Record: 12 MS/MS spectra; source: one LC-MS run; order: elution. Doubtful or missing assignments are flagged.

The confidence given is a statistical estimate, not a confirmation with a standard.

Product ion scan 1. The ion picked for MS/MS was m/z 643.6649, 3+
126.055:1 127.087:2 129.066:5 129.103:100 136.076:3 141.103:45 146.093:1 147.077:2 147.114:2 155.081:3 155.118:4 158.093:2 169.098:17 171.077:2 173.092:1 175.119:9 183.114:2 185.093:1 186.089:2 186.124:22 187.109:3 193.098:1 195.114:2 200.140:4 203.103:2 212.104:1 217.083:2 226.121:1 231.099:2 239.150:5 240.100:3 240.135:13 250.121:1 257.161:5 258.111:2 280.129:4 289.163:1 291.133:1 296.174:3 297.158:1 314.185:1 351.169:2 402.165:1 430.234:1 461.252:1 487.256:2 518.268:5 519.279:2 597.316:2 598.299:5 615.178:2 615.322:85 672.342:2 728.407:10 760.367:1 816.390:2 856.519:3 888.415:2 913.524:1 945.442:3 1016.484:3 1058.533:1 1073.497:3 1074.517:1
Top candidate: (+57.02)-KATEGQGSEQKIPGATNR
Confidence in the match: tentative, 55%
Ions assigned: 127.087 is int PG-CO, 129.066 is int GA, 155.081 is int PG, 158.093 is y1-NH3, 173.092 is int AT, 175.119 is y1, 186.089 is int GQ, 186.124 is b1, 203.103 is int TE-CO, 217.083 is int SE, 226.121 is int PGA, 231.099 is int TE, 239.150 is b2-H2O, 240.100 is int EQ-H2O, 240.135 is b2-NH3, 257.161 is b2, 258.111 is int EQ, 289.163 is y2, 402.165 is int QGSE, 461.252 is y4, 487.256 is b4, 518.268 is y5, 597.316 is y6-H2O, 598.299 is y6-NH3, 615.322 is y6, 672.342 is b6, 728.407 is y7, 816.390 is b8, 945.442 is b9, 1073.497 is b10

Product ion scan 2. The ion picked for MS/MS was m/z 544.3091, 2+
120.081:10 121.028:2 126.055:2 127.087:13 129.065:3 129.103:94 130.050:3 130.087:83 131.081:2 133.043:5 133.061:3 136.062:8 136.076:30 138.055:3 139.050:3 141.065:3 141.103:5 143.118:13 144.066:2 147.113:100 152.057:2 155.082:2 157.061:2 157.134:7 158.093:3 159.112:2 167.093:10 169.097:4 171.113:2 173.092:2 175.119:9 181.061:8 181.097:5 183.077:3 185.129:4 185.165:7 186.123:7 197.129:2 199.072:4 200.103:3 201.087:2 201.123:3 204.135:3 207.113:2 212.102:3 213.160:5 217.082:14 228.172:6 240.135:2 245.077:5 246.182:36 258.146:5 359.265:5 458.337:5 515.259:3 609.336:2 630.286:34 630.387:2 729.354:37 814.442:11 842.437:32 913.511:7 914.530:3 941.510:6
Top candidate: (+57.02)-RATEDVLVK
Confidence in the match: tentative, 40%
Other possibilities: RATE(+57.02)DVLVK (speculative, 15%); RATED(+57.02)VLVK (speculative, 10%)
Ions assigned (top candidate): 129.103 is y1-H2O, 130.087 is y1-NH3, 147.113 is y1, 155.082 is int AT-H2O, 173.092 is int AT, 185.165 is int VL-CO, 213.160 is int VL, 217.082 is int ED-CO, 228.172 is y2-H2O, 245.077 is int ED, 246.182 is y2, 359.265 is y3, 458.337 is y4, 515.259 is b4, 630.286 is b5, 729.354 is b6, 814.442 is a7, 842.437 is b7, 913.511 is a8, 941.510 is b8

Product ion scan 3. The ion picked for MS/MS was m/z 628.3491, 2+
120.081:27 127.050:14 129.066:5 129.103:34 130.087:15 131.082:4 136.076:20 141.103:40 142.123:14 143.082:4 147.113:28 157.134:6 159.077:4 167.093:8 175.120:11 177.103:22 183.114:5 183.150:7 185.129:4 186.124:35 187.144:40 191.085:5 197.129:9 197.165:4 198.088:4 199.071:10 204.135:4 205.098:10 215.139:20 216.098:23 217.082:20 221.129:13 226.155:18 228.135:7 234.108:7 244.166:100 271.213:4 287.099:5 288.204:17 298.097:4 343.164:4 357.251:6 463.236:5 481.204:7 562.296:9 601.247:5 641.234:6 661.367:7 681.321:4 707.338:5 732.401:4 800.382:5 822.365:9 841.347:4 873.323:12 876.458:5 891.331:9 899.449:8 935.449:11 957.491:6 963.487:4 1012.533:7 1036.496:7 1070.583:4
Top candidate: (+57.02)-KLEENEVIPK
Confidence in the match: tentative, 55%
Other possibilities: K(+57.02)LEENEVIPK (speculative, 35%)
Ions assigned (top candidate): 129.103 is y1-H2O, 130.087 is y1-NH3, 147.113 is y1, 186.124 is b1, 226.155 is y2-H2O, 244.166 is y2, 271.213 is a2, 343.164 is int NEV, 357.251 is y3, 800.382 is b6, 899.449 is b7, 957.491 is y8, 1012.533 is b8, 1070.583 is y9

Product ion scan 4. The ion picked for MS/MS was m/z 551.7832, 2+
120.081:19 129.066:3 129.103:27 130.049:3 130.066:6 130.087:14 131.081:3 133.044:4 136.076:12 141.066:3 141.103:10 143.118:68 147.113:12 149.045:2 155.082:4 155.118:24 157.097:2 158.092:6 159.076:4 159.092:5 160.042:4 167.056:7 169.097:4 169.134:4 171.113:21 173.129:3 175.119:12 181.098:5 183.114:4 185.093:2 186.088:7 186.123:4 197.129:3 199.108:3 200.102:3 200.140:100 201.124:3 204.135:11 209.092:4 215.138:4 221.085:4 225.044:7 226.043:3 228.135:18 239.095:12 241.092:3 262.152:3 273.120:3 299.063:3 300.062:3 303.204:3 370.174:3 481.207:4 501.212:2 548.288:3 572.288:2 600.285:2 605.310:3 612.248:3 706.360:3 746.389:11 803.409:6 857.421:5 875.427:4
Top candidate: (+57.02)-GIEPTGNMVK
Confidence in the match: tentative, 60%
Other possibilities: GIEPTGNM(+57.02)VK (speculative, 10%)
Ions assigned (top candidate): 129.103 is y1-H2O, 130.087 is y1-NH3, 147.113 is y1, 200.140 is a2, 228.135 is b2, 273.120 is int TGN, 370.174 is int PTGN, 501.212 is int PTGNM, 548.288 is y5, 600.285 is int PTGNMV, 746.389 is y7, 857.421 is y8-H2O, 875.427 is y8

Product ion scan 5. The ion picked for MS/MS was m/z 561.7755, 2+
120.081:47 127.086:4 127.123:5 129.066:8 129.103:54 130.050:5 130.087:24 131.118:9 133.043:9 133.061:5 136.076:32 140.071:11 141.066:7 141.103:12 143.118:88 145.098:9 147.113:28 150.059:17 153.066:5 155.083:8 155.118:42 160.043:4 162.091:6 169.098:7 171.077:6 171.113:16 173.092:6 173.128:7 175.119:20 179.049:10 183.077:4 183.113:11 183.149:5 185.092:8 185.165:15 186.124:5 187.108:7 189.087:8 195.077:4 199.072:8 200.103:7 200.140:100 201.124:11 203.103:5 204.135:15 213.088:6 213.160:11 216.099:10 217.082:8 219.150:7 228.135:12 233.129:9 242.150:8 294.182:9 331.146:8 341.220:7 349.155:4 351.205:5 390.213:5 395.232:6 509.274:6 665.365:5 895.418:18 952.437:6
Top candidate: (+57.02)-AVDDGVNTFK
Confidence in the match: fair, 80%
Ions assigned: 120.081 is F immonium, 129.066 is b1, 129.103 is y1-H2O, 130.087 is y1-NH3, 147.113 is y1, 200.140 is a2, 228.135 is b2, 294.182 is y2, 395.232 is y3, 509.274 is y4, 665.365 is y6, 895.418 is y8

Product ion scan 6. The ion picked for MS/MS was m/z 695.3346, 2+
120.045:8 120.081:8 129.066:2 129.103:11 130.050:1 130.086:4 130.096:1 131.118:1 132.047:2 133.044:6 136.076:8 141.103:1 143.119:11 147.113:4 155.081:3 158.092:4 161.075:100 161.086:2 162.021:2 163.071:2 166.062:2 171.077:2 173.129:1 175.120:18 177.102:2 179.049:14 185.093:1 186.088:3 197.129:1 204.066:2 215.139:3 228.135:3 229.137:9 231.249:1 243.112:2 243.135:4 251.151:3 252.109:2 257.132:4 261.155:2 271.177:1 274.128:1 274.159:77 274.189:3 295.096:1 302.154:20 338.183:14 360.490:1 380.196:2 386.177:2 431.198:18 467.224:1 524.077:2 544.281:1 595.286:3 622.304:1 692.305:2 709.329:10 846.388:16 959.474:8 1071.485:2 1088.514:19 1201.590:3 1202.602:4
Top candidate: (+57.02)-MIELHNQEYR
Confidence in the match: fair, 70%
Other possibilities: M(+57.02)IELHNQEYR (speculative, 20%)
Ions assigned (top candidate): 136.076 is Y immonium, 158.092 is y1-NH3, 161.075 is a1, 175.120 is y1, 215.139 is int IE-CO, 243.112 is int NQ, 243.135 is int IE, 251.151 is int LH, 252.109 is int HN, 274.159 is a2, 302.154 is b2, 338.183 is y2, 380.196 is int ELH, 431.198 is b3, 467.224 is y3, 544.281 is b4, 595.286 is y4, 692.305 is y5-NH3, 709.329 is y5, 846.388 is y6, 959.474 is y7, 1071.485 is y8-NH3, 1088.514 is y8, 1201.590 is y9, 1202.602 is y9 isotope

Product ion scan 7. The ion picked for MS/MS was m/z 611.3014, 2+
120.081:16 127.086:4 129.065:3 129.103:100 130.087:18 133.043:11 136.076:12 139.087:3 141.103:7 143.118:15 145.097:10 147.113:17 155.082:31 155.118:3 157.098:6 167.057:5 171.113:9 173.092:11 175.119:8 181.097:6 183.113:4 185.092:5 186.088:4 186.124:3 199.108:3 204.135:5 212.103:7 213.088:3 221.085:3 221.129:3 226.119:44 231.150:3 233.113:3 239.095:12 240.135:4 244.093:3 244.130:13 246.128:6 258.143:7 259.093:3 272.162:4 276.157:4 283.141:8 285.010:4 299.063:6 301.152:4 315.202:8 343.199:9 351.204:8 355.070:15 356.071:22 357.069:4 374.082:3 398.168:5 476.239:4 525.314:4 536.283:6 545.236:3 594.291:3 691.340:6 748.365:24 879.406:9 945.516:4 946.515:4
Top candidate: unknown

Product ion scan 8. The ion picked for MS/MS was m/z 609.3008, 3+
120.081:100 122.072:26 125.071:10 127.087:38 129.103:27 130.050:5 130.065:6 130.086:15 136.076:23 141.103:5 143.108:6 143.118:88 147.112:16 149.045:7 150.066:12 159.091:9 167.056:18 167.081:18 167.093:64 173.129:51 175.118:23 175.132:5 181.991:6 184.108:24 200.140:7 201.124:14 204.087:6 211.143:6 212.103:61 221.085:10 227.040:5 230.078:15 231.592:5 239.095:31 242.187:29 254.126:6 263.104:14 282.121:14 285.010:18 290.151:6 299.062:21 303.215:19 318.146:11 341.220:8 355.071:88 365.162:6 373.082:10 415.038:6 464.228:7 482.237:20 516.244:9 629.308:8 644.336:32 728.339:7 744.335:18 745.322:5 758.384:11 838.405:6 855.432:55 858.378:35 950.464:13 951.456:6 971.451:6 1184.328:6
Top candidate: H(+57.02)STVFDNLPNPEDRK
Confidence in the match: tentative, 45%
Other possibilities: (+57.02)-HSTVFDNLPNPEDRK (speculative, 20%)
Ions assigned (top candidate): 120.081 is F immonium, 129.103 is y1-H2O, 130.086 is y1-NH3, 147.112 is y1, 167.093 is a1, 254.126 is a2, 282.121 is b2, 303.215 is y2, 365.162 is b3-H2O, 464.228 is b4-H2O, 482.237 is b4, 629.308 is b5, 644.336 is y5, 744.335 is b6, 758.384 is y6, 838.405 is y7-NH3, 855.432 is y7, 858.378 is b7, 971.451 is b8

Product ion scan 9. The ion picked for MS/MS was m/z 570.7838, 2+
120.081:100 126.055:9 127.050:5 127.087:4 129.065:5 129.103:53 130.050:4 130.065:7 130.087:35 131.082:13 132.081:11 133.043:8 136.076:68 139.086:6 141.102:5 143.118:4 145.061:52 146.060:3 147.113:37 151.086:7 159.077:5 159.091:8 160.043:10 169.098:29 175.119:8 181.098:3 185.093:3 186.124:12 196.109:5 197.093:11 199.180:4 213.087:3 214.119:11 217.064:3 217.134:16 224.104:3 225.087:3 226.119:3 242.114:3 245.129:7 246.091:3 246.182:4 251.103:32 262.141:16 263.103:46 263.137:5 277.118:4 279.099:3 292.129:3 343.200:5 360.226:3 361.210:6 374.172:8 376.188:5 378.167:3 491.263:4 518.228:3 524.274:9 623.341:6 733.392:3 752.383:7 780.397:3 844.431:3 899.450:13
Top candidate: (+57.02)-SPFEVYVDK
Confidence in the match: good, 90%
Ions assigned: 120.081 is F immonium, 129.103 is y1-H2O, 130.087 is y1-NH3, 136.076 is Y immonium, 145.061 is b1, 147.113 is y1, 214.119 is a2, 217.134 is int PF-CO, 224.104 is b2-H2O, 242.114 is b2, 245.129 is int PF, 262.141 is y2, 263.137 is int VY, 277.118 is int FE, 343.200 is y3-H2O, 361.210 is y3, 374.172 is int PFE, 376.188 is int FEV, 378.167 is int YVD, 518.228 is b4, 524.274 is y4, 623.341 is y5, 752.383 is y6, 899.450 is y7

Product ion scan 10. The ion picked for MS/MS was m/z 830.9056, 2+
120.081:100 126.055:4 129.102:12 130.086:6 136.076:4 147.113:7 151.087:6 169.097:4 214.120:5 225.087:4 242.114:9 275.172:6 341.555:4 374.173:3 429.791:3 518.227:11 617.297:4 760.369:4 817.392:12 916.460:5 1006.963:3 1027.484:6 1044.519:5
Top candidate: (+57.02)-SPFEVQVGPEAGMQK
Confidence in the match: fair, 70%
Ions assigned: 120.081 is F immonium, 129.102 is y1-H2O, 130.086 is y1-NH3, 147.113 is y1, 214.120 is a2, 242.114 is b2, 275.172 is y2, 374.173 is int PFE, 518.227 is b4, 617.297 is b5, 760.369 is y7, 817.392 is y8, 916.460 is y9, 1027.484 is y10-NH3, 1044.519 is y10

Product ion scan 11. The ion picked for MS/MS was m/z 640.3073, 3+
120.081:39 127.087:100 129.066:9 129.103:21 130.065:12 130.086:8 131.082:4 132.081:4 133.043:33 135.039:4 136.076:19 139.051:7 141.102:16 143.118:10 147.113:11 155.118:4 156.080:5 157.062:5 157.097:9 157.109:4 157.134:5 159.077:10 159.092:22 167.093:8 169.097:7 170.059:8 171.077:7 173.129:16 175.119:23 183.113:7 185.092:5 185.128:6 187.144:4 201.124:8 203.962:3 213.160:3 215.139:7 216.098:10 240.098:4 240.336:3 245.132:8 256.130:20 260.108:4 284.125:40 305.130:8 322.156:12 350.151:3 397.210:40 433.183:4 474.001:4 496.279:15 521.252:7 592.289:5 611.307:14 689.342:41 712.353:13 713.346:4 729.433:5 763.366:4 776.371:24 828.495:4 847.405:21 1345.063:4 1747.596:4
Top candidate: (+57.02)-PEIVDTC(+57.02)SLASPASVC(+57.02)R
Confidence in the match: fair, 75%
Ions assigned: 127.087 is a1, 131.082 is int AS-CO, 133.043 is C(cam) immonium, 141.102 is int PA-CO, 157.097 is int SP-CO, 157.109 is y1-H2O, 157.134 is int LA-CO, 159.077 is int AS, 169.097 is int PA, 173.129 is int SL-CO, 175.119 is y1, 183.113 is int SL-H2O, 185.092 is int SP, 185.128 is int LA, 201.124 is int SL, 213.160 is int IV, 256.130 is a2, 260.108 is int VC(+57.02), 284.125 is b2, 397.210 is b3, 496.279 is b4, 521.252 is y4, 592.289 is y5, 611.307 is b5, 689.342 is y6, 712.353 is b6, 776.371 is y7, 847.405 is y8

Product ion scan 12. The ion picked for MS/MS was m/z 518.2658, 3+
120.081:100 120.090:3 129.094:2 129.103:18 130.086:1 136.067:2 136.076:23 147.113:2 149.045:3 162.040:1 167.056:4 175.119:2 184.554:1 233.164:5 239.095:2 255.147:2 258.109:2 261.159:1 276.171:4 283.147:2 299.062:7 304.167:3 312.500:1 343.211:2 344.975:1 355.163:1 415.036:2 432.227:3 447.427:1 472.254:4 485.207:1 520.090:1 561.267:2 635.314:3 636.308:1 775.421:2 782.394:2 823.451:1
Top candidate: (+57.02)-VFQEPLFYEAPR
Confidence in the match: fair, 70%
Ions assigned: 120.081 is F immonium, 129.103 is a1, 136.076 is Y immonium, 175.119 is y1, 233.164 is int LF-CO, 255.147 is y2-NH3, 258.109 is int QE, 261.159 is int LF, 276.171 is a2, 304.167 is b2, 343.211 is y3, 355.163 is int QEP, 432.227 is b3, 472.254 is y4, 561.267 is b4, 635.314 is y5, 782.394 is y6

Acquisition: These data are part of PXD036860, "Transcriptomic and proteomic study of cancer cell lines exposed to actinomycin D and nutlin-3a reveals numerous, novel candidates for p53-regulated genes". The sample derives from Homo sapiens. Conditions of this sample: strain: A549; time: 48 h; medium: DMEM + 10% FBS 24 h, then serum-free DMEM 24 h. The proteins had been digested by trypsin. Instrument and fragmentation method: Q Exactive, HCD.